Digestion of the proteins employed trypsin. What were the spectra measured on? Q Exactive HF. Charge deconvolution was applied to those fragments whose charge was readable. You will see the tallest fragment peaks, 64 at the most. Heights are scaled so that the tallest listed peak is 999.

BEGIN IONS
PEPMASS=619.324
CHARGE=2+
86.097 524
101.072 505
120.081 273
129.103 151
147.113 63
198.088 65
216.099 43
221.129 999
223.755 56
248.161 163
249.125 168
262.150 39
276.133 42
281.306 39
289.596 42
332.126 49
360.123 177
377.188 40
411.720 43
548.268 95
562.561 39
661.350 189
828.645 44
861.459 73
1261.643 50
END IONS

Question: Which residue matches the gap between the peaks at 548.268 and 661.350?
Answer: The interval measures 113.082 and matches leucine or isoleucine (L/I), residue mass 113.084.

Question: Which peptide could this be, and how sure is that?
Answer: TFQSIIGNETK (99%)

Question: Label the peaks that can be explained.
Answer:
* 221.129 = a2
* 86.097 = immonium L/I
* 101.072 = immonium Q
* 120.081 = immonium F
* 661.350 = y6
* 249.125 = b2
* 248.161 = y2
* 129.103 = y1-H2O
* 548.268 = y5
* 861.459 = b8
* 198.088 = int. QS-H2O
* 147.113 = y1
* 216.099 = int. QS
* 276.133 = int. FQ
* 377.188 = b3

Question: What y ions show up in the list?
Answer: y1, y2, y5 and y6.

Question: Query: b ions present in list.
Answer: b2, b3 and b8.

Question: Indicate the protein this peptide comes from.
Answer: Tryptophan synthase (SMACR_08139, A0A8S8ZDN7), residues 508 to 518.